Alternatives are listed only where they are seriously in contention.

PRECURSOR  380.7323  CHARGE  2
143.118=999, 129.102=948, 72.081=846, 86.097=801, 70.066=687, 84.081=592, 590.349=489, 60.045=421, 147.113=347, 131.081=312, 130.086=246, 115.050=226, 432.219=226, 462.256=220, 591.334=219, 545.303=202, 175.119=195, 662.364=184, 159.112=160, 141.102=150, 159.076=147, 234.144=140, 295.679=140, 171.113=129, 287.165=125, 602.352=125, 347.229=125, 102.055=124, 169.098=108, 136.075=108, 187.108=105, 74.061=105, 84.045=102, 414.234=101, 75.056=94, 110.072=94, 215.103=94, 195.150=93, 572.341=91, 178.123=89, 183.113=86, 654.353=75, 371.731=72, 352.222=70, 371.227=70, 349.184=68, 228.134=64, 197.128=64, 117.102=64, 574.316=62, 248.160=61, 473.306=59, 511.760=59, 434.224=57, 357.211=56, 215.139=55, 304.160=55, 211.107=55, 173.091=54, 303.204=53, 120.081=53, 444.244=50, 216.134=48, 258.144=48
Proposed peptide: GIKDLSK
Probability: 0.99
Alternatives: -
PTMs: none
Chemical formula: C33H61N9O11
Calculated monoisotopic mass: 759.4491 Da
Mass error: +1.3 ppm
Bonds covered: 6 of 6
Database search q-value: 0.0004
Observed mass: 759.450 Da
Assigned peaks: imm S (60.045), imm K-NH3 (84.081), imm L/I (86.097), y(1)-H2O (129.102), y(1)-NH3 (130.086), a(2) (143.118), y(1) (147.113), b(2) (171.113), y(2)-H2O (216.134), y(2) (234.144), y(5)-NH3^2+ (287.165), y(5)^2+ (295.679), y(3) (347.229), y(6)^2+ (352.222), int(IKD) (357.211), b(4) (414.234), y(4)-H2O (444.244), y(4) (462.256), y(5)-H2O (572.341), y(5) (590.349)

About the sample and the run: The sample material stems from Homo sapiens. Conditions of this sample: strain: HSkMC; material: skeletal muscle cells; genotype: overexpression of Flag-tagged cFeimin; treatment: adenoviral infection; bait Flag-cFeimin; time: 48 h differentiation; extract: anti-Flag (DYKDDDK) agarose pull-down; fraction: gel region 75-150 kDa. Digestion of the proteins employed trypsin. Acquired on Orbitrap Fusion with HCD.